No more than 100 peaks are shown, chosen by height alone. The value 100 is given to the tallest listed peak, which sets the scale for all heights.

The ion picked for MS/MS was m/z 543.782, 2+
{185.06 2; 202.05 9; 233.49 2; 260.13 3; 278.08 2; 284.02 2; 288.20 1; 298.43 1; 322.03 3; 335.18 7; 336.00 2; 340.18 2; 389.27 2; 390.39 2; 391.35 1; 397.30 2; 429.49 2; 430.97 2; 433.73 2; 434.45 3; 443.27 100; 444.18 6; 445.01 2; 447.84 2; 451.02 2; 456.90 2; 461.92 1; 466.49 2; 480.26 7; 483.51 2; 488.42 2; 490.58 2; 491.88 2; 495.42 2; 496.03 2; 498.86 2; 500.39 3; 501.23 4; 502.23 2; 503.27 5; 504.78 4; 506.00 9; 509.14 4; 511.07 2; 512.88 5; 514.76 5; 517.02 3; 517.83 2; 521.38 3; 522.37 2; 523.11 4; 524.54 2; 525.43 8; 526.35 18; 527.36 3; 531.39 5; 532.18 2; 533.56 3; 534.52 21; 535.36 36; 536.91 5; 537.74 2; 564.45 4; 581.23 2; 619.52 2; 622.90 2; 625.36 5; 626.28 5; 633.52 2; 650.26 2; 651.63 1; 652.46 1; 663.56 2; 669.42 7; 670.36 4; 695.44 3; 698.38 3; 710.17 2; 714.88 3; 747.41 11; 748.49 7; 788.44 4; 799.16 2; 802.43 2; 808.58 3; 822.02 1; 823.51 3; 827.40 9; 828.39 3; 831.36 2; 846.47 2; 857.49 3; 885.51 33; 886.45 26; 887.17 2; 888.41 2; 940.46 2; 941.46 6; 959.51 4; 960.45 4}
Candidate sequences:
1. SNPYVHELK (99%)
Modifications: none; Chemical formula: C49H75N13O15; Calculated monoisotopic mass: 1085.5506 Da; Explained intensity: 41%; Bonds covered: 7 of 8; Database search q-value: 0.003; From protein: Fructose-bisphosphate aldolase (KP509_21G074600, A0A8T2SEK4); Location: 48-56; Taxon: Ceratopteris richardii; Residues the ladder does not order: S1-N2
Peak identities:
b2-NH3+: 185.06
b2+: 202.05
y2+: 260.13
y3+: 389.27
y7++: 443.27
y4+: 526.35
y4+ isotope: 527.36
precursor-H2O++: 534.52
y5+: 625.36
b6+: 698.38
y6+: 788.44
b7+: 827.40
b7+ isotope: 828.39
y7+: 885.51
b8+: 940.46

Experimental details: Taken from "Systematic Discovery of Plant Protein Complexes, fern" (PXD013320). Organism: Ceratopteris richardii. Protease used: trypsin. MS instrument: Orbitrap Fusion. MS2 resolution: low (0.5 m/z tolerance).